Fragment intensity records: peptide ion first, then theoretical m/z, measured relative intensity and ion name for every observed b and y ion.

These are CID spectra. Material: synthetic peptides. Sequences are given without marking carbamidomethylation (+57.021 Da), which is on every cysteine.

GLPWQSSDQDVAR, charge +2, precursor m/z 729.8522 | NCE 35
582.303 / 3 (b5);
588.310 / 2 (y5);
644.799 / 100 (y11^2+);
669.336 / 1 (b6);
701.341 / 1 (y12^2+);
703.337 / 2 (y6);
790.369 / 3 (y7);
877.401 / 10 (y8);
1005.460 / 5 (y9);
1191.539 / 1 (y10)

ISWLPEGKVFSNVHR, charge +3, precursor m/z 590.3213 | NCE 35
201.123 / 2 (b2);
312.178 / 1 (y2);
387.203 / 9 (b3);
500.287 / 8 (b4);
505.787 / 1 (b9^2+);
522.291 / 4 (y9^2+);
525.289 / 3 (y4);
579.321 / 2 (b10^2+);
612.321 / 3 (y5);
635.339 / 100 (y11^2+);
691.881 / 19 (y12^2+);
759.390 / 3 (y6);
784.920 / 45 (y13^2+);
797.922 / 1 (b14^2+);
828.436 / 22 (y14^2+);
858.458 / 1 (y7)

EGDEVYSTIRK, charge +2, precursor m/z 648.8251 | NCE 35
302.098 / 5 (b3);
303.214 / 6 (y2);
384.224 / 3 (y6^2+);
416.298 / 6 (y3);
431.141 / 10 (b4);
433.758 / 9 (y7^2+);
498.280 / 36 (y8^2+);
517.346 / 17 (y4);
530.209 / 9 (b5);
555.793 / 20 (y9^2+);
575.772 / 12 (b10^2+);
584.304 / 49 (y10^2+);
604.378 / 49 (y5);
693.273 / 6 (b6);
767.441 / 100 (y6);
780.305 / 4 (b7);
866.509 / 28 (y7);
881.352 / 6 (b8);
994.436 / 1 (b9);
995.552 / 8 (y8);
1110.579 / 1 (y9);
1150.537 / 15 (b10)

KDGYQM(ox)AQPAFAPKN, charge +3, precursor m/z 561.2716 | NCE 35
244.129 / 3 (b2);
261.156 / 2 (y2);
288.661 / 1 (y5^2+);
358.208 / 14 (y3);
370.158 / 6 (b6^2+);
372.706 / 65 (y7^2+);
405.676 / 8 (b7^2+);
429.246 / 15 (y4);
436.735 / 5 (y8^2+);
464.214 / 6 (b4);
469.705 / 53 (b8^2+);
472.253 / 5 (y9^2+);
518.232 / 7 (b9^2+);
545.771 / 13 (y10^2+);
553.750 / 3 (b10^2+);
576.314 / 26 (y5);
592.273 / 5 (b5);
609.800 / 3 (y11^2+);
627.285 / 14 (b11^2+);
647.351 / 7 (y6);
662.803 / 21 (b12^2+);
691.332 / 2 (y12^2+);
711.330 / 4 (b13^2+);
719.843 / 15 (y13^2+);
739.308 / 5 (b6);
744.404 / 100 (y7);
775.377 / 26 (b14^2+);
777.356 / 2 (y14^2+);
810.345 / 22 (b7);
872.462 / 3 (y8);
938.404 / 34 (b8);
943.500 / 1 (y9)

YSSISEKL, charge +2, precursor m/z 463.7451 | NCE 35
251.103 / 37 (b2);
260.197 / 7 (y2);
338.135 / 3 (b3);
338.697 / 2 (y6^2+);
389.239 / 12 (y3);
398.198 / 14 (b7^2+);
451.219 / 6 (b4);
476.271 / 40 (y4);
538.251 / 2 (b5);
589.356 / 16 (y5);
667.293 / 5 (b6);
676.388 / 100 (y6);
763.420 / 20 (y7);
795.388 / 15 (b7)